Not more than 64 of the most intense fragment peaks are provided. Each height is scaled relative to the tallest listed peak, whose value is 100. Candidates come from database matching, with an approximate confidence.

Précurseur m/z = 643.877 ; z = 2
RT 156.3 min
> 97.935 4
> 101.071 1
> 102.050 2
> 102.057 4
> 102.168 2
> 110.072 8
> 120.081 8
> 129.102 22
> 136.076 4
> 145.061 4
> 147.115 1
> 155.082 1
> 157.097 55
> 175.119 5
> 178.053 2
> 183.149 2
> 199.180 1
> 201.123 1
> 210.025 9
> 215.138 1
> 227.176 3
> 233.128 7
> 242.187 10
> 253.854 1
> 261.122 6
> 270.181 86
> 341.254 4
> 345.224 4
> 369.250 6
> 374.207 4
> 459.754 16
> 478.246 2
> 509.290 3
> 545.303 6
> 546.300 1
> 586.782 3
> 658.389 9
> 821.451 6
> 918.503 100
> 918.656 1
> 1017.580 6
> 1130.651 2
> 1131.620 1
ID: (carb)-LLVPYLAEAVR (very likely, 85%)
PTMs: carbamylation on the N-terminus; Calculated mass: 1285.7394 Da; Protein: 3-hydroxyacyl-CoA dehydrogenase (NEMVEDRAFT_v1g200530, A7RQC1); Position in protein: 238-248; Species: Nematostella vectensis; Observed mass: 1285.739 Da
Fragment matches: [(918.503, "y(8)"), (270.181, "b(2)"), (157.097, "b(1)"), (129.102, "a(1)"), (459.754, "y(8)²⁺"), (242.187, "a(2)"), (658.389, "y(6)"), (233.128, "internal PY-CO"), (545.303, "y(5)"), (261.122, "internal PY"), (369.250, "b(3)"), (1017.580, "y(9)"), (821.451, "y(7)"), (175.119, "y(1)"), (136.076, "immonium Y"), (341.254, "a(3)"), (374.207, "internal PYL"), (345.224, "y(3)"), (509.290, "y(9)²⁺"), (1130.651, "y(10)")]

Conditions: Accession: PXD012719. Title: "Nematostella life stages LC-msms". The material is from Nematostella vectensis. Protease used: trypsin. Peptides were fragmented with HCD and the spectra were recorded on Q Exactive.